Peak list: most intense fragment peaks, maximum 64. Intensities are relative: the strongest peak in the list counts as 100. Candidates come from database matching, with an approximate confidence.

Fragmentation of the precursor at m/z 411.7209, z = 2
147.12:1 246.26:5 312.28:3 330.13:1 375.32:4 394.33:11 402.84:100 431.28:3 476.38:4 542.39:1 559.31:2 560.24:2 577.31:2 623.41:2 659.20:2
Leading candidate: QAFTEVK
Probability: 99%
Chemical formula: C37H59N9O12; Calculated mass: 821.4283 Da; Error: -1.3 ppm; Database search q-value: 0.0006; Observed mass: 821.427 Da
Peak assignments: {"y1+": 147.12, "y2+": 246.26, "y5++": 312.28, "y3+": 375.32, "p-H2O++": 402.84, "b4-NH3+": 431.28, "y4+": 476.38, "b5-H2O+": 559.31, "b5+": 577.31, "y5+": 623.41}

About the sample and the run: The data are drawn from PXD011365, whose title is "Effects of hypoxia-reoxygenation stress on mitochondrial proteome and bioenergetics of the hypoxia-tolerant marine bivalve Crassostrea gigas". The sample comes from Magallana gigas. Sample details: material: gill mitochondria. Digestion protease: trypsin. Which fragmentation method? CID. Fragment tolerance: 0.5 m/z.